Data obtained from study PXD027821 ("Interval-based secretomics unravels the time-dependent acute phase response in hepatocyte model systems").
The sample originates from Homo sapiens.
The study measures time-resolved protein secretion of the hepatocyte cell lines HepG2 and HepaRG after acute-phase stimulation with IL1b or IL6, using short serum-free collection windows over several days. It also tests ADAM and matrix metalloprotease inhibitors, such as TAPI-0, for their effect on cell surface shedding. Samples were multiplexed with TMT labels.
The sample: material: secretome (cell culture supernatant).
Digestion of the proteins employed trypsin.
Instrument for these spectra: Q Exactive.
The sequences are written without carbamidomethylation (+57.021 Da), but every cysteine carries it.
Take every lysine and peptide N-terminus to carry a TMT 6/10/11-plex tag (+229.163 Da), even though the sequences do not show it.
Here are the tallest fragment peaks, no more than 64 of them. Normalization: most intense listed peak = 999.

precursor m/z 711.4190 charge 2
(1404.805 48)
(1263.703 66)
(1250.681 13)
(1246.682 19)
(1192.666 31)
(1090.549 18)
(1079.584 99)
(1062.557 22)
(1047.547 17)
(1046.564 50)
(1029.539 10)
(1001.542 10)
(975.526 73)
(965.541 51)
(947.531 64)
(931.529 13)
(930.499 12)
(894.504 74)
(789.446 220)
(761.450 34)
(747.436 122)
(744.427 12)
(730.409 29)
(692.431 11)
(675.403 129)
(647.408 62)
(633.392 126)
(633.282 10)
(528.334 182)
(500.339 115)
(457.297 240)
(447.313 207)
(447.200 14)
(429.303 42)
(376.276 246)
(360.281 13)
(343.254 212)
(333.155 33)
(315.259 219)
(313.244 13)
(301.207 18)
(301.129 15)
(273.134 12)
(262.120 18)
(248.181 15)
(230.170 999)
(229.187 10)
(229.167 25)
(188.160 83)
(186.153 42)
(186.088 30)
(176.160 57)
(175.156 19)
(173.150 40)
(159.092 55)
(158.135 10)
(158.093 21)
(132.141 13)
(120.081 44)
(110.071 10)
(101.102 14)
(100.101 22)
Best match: INAFNWAK (confidence 99%)
Mods: only the fixed ones; Formula: C62[13C]8H106N14[15N]2O15; Theoretical neutral mass: 1420.8233 Da; Precursor mass error: +0.1 ppm; Intensity explained: 85%; Backbone bonds with an ion: 7 of 7; From protein: FERM, ARHGEF and pleckstrin domain-containing protein 1 (FARP1, Q9Y4F1); Protein positions: 258-265; Protein's organism: Homo sapiens; Observed mass: 1420.823 Da
Peak assignments: 230.170 (whole tag) | 376.276 (y1) | 457.297 (b2) | 789.446 (b5) | 315.259 (a1) | 343.254 (b1) | 447.313 (y2) | 528.334 (b3) | 675.403 (b4) | 633.392 (y3) | 747.436 (y4) | 500.339 (a3) | 1079.584 (y7) | 894.504 (y5) | 975.526 (b6) | 947.531 (a6) | 647.408 (a4) | 159.092 (imm W) | 965.541 (y6) | 1046.564 (b7) | 120.081 (imm F) | 429.303 (a2) | 761.450 (a5) | 333.155 (internal NAF) | 186.088 (internal NA) | 730.409 (y4-17) | 1062.557 (y7-17) | 158.093 (internal NA-28) | 262.120 (internal FN) | 301.129 (internal NW) | 447.200 (internal NAFN) | 273.134 (internal NW-28) | 1029.539 (b7-17)